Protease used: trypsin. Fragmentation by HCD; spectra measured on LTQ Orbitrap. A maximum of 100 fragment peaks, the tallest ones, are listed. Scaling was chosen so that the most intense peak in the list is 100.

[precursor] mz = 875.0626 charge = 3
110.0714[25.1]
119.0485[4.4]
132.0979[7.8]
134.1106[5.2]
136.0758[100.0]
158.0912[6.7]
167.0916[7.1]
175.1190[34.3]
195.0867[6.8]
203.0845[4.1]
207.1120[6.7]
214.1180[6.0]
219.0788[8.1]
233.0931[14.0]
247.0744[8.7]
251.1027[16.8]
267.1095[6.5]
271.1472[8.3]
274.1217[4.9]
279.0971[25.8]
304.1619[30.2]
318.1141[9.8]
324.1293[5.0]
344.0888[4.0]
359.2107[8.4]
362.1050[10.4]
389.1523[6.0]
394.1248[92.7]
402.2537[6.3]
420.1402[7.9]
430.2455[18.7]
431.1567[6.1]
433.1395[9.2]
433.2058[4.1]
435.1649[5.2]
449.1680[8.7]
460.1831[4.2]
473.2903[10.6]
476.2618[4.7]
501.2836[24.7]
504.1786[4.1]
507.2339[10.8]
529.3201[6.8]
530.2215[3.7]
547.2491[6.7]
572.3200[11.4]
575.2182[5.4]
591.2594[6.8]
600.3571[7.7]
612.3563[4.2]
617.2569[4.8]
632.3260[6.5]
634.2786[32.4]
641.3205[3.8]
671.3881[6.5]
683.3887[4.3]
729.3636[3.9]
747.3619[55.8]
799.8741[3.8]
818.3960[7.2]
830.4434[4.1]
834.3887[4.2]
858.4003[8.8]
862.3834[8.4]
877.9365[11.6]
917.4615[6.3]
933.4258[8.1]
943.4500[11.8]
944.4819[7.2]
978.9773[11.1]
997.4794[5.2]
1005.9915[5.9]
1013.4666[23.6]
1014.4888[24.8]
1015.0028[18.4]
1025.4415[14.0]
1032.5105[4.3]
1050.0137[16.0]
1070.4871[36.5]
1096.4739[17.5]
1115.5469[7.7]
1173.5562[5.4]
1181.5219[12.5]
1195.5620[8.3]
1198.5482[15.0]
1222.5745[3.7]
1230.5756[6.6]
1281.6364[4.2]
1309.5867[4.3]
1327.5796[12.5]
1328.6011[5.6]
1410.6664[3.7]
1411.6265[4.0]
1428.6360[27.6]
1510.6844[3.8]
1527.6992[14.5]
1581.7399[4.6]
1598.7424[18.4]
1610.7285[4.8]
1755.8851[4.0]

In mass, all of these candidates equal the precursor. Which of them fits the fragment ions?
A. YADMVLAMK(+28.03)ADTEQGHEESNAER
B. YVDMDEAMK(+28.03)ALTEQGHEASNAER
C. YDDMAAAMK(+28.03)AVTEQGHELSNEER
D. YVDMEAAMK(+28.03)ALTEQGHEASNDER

Result: C, YDDMAAAMK(+28.03)AVTEQGHELSNEER. For the b and y ions, the match counts are 3 for A, 4 for B, 28 for C and 3 for D.

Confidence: fairly confident, 90%
Fragment ions: imm H 110.0714; imm Y 136.0758; y1-NH3 158.0912; int(GH-CO) 167.0916; y1 175.1190; int(GH) 195.0867; int(MA) 203.0845; int(AAA) 214.1180; int(DM-CO) 219.0788; int(DM) 247.0744; a2 251.1027; int(HE) 267.1095; int(MAA) 274.1217; b2 279.0971; y2 304.1619; int(DMA) 318.1141; int(GHE) 324.1293; int(AMK(+28.03)) 359.2107; int(DDM) 362.1050; int(DMAA) 389.1523; b3 394.1248; int(AAMK(+28.03)) 430.2455; int(DDMA) 433.1395; y3 433.2058; y8^2 507.2339; y4-NH3 530.2215; y4 547.2491; y10-NH3^2 591.2594; y5-NH3 617.2569; y5 634.2786; y6-H2O 729.3636; y6 747.3619; y14^2 799.8741; y7-H2O 858.4003; y15^2 877.9365; y16^2 943.4500; y17^2 978.9773; y18-NH3^2 1005.9915; y8 1013.4666; y18^2 1014.4888; b9 1025.4415; y19^2 1050.0137; y9 1070.4871; b10 1096.4739; y20^2 1115.5469; y10-NH3 1181.5219; b11 1195.5620; y10 1198.5482; y22^2 1230.5756; y11-H2O 1309.5867; y11 1327.5796; y12-NH3 1411.6265; y12 1428.6360; y13-NH3 1510.6844; y13 1527.6992; y14 1598.7424; b15 1610.7285